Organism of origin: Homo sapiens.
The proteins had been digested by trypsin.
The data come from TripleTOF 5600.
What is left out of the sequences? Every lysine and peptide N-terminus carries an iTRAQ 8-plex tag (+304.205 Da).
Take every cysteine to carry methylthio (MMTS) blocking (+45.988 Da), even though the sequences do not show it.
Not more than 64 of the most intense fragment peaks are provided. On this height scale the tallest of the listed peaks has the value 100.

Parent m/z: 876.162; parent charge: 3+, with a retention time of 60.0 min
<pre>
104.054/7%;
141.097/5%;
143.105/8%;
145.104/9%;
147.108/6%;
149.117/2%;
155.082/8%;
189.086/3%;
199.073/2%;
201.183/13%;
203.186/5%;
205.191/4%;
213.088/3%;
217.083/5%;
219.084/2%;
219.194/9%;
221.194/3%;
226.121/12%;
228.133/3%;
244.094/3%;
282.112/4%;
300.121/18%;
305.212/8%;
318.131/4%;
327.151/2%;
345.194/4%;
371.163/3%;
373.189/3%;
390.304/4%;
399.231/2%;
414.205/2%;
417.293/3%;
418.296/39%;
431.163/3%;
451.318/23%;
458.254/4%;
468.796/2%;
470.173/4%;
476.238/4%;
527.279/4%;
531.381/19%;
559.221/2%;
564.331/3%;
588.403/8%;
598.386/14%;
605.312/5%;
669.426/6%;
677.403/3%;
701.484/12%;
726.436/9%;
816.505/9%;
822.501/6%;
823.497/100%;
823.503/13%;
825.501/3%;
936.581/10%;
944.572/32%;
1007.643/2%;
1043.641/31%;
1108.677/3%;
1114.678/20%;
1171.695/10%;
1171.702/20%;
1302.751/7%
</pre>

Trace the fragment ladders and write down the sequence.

The precursor appears at m/z 876.162 with charge 3+; its neutral mass is 2625.464 Da.

Series: y; read from: C-terminus; start: water plus a proton (19.018):
y1 451.318: +432.300 = K(+304.21)
y2 598.386: +147.068 = F
y3 669.426: +71.040 = A
y4 726.436: +57.010 = G
y5 823.497: +97.061 = P
y6 936.581: +113.084 = L/I
y8 1108.677: +172.096 = a gap that may be A + T (this step gives no order)
Delta mass, final y ion to intact peptide (MH+): 1517.79 = a stretch of undetermined residues

The b ions, taken from the N-terminus, build up from a proton (1.007):
b1 418.296: +417.289 = L/I with the terminal +304.21
b2 531.381: +113.085 = L/I
b3 588.403: +57.022 = G
b4 701.484: +113.081 = L/I
b5 816.505: +115.021 = D
b6 944.572: +128.067 = Q
b7 1043.641: +99.069 = V
b8 1114.678: +71.037 = A
b9 1171.702: +57.024 = G
b10 1302.751: +131.049 = M

From b 1302.751, y 1108.677 and the neutral mass: 216.05 = a stretch of undetermined residues

These steps get as far as LLGLDQVAGM(216.05 Da)(172.096 Da)LPGAFK, leaving the gaps open. Any L could be I.

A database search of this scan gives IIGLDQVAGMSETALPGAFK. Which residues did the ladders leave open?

SE weighs 216.075, for the gap of 216.05.
TA weighs 172.085, for the gap of 172.096.
Total: 2625.466 Da calculated, 2625.464 Da from the precursor.

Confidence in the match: 0.99
Explained peaks: 451.318: y1; 598.386: y2; 669.426: y3; 726.436: y4; 823.497: y5; 936.581: y6; 468.796: y6²⁺; 1108.677: y8; 418.296: b1; 531.381: b2; 588.403: b3; 701.484: b4; 816.505: b5; 944.572: b6; 1043.641: b7; 1114.678: b8; 1171.702: b9; 1302.751: b10; 390.304: a1; 155.082: int PG; 189.086: int SE-CO; 199.073: int SE-H2O; 217.083: int SE; 226.121: int PGA; 228.133: int QV; 244.094: int DQ; 300.121: int SET-H2O; 318.131: int SET; 373.189: int PGAF; 104.054: M immonium; 305.212: tag ion